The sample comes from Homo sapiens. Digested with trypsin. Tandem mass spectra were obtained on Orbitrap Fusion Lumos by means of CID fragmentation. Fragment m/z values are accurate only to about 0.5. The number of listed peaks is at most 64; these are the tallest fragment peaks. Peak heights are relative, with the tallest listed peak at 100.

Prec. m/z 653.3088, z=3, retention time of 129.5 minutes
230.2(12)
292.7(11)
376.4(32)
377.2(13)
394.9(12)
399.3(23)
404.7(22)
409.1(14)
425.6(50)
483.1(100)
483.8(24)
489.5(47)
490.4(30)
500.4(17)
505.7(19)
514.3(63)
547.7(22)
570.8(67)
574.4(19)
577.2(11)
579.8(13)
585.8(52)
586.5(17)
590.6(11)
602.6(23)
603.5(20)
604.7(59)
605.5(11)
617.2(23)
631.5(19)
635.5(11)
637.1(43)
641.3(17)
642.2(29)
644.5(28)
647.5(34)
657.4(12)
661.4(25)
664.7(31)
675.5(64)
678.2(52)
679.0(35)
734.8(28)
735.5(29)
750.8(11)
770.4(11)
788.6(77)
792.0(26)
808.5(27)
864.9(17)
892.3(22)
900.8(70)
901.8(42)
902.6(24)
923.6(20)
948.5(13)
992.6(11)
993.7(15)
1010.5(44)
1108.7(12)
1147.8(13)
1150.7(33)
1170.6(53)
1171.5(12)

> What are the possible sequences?
(+229.16)-ALC(+57.02)TIC(+57.02)SDFFDHSR - 99%

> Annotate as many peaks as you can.
y3 = 399.3; y4 = 514.3; y5 = 661.4; y6 = 808.5; y7 = 923.6; y8 = 1010.5; y8²⁺ = 505.7; y9 = 1170.6; y9²⁺ = 585.8; b3 = 574.4; b4 = 675.5; b5 = 788.6; b6 = 948.5; b8 = 1150.7; b4-H2O = 657.4; b5-H2O = 770.4; parent-H2O³⁺ = 647.5; y9 iso1 = 1171.5

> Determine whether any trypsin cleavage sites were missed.
The peptide contains none.

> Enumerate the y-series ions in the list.
y3, y4, y5, y6, y7, y8 and y9.

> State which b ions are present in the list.
b3, b4, b5, b6 and b8.

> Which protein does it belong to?
E3 ubiquitin-protein ligase TRAIP (TRAIP, Q9BWF2), residues 5 to 18.